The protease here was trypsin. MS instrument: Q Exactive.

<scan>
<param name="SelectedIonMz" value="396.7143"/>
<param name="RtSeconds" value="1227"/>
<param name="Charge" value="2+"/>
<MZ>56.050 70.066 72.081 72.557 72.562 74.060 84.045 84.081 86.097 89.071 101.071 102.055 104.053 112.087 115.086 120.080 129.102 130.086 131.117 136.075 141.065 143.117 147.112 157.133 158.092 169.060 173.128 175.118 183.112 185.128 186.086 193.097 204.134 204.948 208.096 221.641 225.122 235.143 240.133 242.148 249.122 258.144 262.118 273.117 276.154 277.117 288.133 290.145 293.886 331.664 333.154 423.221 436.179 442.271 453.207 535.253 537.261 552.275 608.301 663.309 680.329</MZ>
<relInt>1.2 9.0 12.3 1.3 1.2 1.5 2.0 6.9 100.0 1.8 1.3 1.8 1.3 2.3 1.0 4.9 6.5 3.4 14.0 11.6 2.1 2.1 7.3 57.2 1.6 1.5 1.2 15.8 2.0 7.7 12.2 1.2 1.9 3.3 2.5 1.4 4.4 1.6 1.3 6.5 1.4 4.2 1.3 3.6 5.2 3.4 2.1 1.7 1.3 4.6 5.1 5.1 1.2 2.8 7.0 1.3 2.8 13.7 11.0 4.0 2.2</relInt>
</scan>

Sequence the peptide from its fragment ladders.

The precursor's neutral mass is 791.414 Da, given m/z 396.7143 and charge 2+.

y-ion ladder, read starting at the C-terminus, from H2O plus a proton (19.018):
y1 147.112: +128.094 = K
y2 276.154: +129.042 = E
y3 423.221: +147.067 = F
y4 537.261: +114.040 = N
y5 608.301: +71.040 = A
Subtract the last y ion from the whole peptide (MH+): 184.12 = a gap that may be A + L/I (this step gives no order)

The steps fix (184.12 Da)ANFEK, where a mass stands for residues that they leave open.

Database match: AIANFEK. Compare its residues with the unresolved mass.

184.12: AI, 184.121 by calculation
The peptide's calculated mass is 791.418 Da.

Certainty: 98%
Peaks accounted for:
147.112 → y1
276.154 → y2
423.221 → y3
537.261 → y4
608.301 → y5
185.128 → b2
129.102 → y1-H2O
130.086 → y1-NH3
258.144 → y2-H2O
157.133 → a2
158.092 → int. AN-CO
186.086 → int. AN
249.122 → int. FE-CO
262.118 → int. NF
277.117 → int. FE
333.154 → int. ANF
84.045 → immonium E-H2O
84.081 → immonium K-NH3
86.097 → immonium L/I
102.055 → immonium E
120.080 → immonium F